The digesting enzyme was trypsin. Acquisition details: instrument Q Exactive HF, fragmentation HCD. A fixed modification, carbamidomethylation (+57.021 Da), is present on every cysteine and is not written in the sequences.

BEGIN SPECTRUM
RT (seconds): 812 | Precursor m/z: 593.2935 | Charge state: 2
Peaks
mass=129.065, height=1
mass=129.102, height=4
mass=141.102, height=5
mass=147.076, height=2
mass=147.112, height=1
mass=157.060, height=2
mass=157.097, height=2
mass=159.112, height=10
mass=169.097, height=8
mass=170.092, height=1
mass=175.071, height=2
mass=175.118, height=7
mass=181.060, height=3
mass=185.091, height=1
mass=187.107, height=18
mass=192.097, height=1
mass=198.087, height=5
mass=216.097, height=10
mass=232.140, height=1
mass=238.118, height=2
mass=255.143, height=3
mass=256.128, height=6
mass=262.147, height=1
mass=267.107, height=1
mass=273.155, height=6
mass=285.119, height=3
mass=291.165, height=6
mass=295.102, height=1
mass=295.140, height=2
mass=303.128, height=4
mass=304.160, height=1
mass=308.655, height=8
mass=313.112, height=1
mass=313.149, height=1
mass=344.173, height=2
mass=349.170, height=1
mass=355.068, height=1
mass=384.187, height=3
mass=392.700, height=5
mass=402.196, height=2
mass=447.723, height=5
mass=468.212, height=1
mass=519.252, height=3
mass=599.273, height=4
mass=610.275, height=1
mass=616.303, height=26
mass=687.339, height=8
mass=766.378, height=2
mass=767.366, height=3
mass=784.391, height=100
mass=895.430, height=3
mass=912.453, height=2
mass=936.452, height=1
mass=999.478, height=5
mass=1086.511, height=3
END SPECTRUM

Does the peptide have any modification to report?
No reportable modification.

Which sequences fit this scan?
* VSSQPAPSQER	99%

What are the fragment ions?
y1+ 175.12
y2+ 304.16
y4+ 519.25
y5+ 616.30
y5++ 308.66
y6+ 687.34
y6++ 344.17
y7+ 784.39
y7++ 392.70
y8+ 912.45
y9+ 999.48
y10+ 1086.51
b2+ 187.11
b4+ 402.20
y5-NH3+ 599.27
y7-H2O+ 766.38
y7-NH3+ 767.37
y8-NH3+ 895.43
y8-H2O++ 447.72
b2-H2O+ 169.10
b3-H2O+ 256.13
b4-H2O+ 384.19
a2+ 159.11
int(SS-CO) 147.08
int(SS-H2O) 157.06
int(PS-CO) 157.10
int(SS) 175.07
int(PS) 185.09
int(SQ-H2O) 198.09
int(SQ) 216.10
int(SSQ-H2O) 285.12
int(SQP-H2O) 295.14
int(SSQ) 303.13
int(SQP) 313.15

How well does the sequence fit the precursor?
Error in ppm: -5.2 (calculated m/z 593.2966).

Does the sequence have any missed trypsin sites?
No site was missed.